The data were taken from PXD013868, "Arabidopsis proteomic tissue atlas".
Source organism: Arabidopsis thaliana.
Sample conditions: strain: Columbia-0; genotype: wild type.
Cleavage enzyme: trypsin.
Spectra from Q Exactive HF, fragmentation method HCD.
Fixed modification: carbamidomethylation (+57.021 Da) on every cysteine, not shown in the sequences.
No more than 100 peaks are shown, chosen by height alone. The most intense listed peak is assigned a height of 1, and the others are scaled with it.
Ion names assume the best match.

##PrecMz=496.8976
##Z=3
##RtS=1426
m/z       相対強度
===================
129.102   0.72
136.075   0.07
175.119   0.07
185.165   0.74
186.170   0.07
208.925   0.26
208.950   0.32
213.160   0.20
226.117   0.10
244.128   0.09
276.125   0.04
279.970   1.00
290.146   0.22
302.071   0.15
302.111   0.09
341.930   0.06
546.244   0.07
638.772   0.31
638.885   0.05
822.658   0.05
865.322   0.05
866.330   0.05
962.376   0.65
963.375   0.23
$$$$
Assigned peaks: 175.119 (y1); 290.146 (y2); 865.322 (y7); 962.376 (y8); 638.772 (y11(2+)); 213.160 (b2); 185.165 (a2); 244.128 (internal DK); 186.170 (a2 M+1); 866.330 (y7 M+1); 963.375 (y8 M+1)
Candidates:
* VIADKPSDEEDDR	90%
Modified residues: none; Elemental formula: C60H97N17O27